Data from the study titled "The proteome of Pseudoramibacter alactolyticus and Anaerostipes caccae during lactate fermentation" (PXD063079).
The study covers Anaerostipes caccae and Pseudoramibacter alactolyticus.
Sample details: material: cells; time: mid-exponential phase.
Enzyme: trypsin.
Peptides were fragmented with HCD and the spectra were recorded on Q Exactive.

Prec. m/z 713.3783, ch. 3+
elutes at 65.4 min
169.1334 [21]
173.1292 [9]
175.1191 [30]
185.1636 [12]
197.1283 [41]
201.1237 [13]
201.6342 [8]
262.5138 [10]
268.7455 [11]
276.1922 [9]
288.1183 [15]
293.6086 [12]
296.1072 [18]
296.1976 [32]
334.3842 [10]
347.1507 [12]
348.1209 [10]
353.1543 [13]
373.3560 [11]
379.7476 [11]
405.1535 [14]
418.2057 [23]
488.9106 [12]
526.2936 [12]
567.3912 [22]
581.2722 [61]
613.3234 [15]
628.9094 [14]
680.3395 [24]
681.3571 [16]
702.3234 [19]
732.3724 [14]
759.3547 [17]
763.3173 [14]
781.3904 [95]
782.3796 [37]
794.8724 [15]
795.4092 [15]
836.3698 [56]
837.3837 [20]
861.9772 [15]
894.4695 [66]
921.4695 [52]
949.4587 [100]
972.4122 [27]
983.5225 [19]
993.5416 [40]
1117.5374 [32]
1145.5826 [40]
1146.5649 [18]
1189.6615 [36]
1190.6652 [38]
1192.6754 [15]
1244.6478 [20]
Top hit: TADQGDLLIPVVITVYQDR, carrying a sodium ion in place of a proton (+21.982 Da) at an undetermined site (0.90)
Protein match: Large ribosomal subunit protein uL11 (rplK, B0MHB0) | Taxon: Anaerostipes caccae
Peak labels:
169.1334 [21] = internal PV-CO
173.1292 [9] = internal TV-CO
175.1191 [30] = y1
185.1636 [12] = n/a
197.1283 [41] = internal PV
201.1237 [13] = internal TV
201.6342 [8] = n/a
262.5138 [10] = n/a
268.7455 [11] = n/a
276.1922 [9] = n/a
288.1183 [15] = b3
293.6086 [12] = n/a
296.1072 [18] = n/a
296.1976 [32] = internal PVV
334.3842 [10] = n/a
347.1507 [12] = n/a
348.1209 [10] = n/a
353.1543 [13] = n/a
373.3560 [11] = n/a
379.7476 [11] = n/a
405.1535 [14] = n/a
418.2057 [23] = y3
488.9106 [12] = n/a
526.2936 [12] = n/a
567.3912 [22] = n/a
581.2722 [61] = y4
613.3234 [15] = n/a
628.9094 [14] = n/a
680.3395 [24] = y5
681.3571 [16] = n/a
702.3234 [19] = n/a
732.3724 [14] = n/a
759.3547 [17] = n/a
763.3173 [14] = n/a
781.3904 [95] = y6
782.3796 [37] = n/a
794.8724 [15] = n/a
795.4092 [15] = n/a
836.3698 [56] = b8
837.3837 [20] = n/a
861.9772 [15] = y15^2
894.4695 [66] = y7
921.4695 [52] = a9
949.4587 [100] = b9
972.4122 [27] = n/a
983.5225 [19] = y17^2
993.5416 [40] = y8
1117.5374 [32] = n/a
1145.5826 [40] = b11
1146.5649 [18] = n/a
1189.6615 [36] = y10
1190.6652 [38] = y10 isotope
1192.6754 [15] = n/a
1244.6478 [20] = b12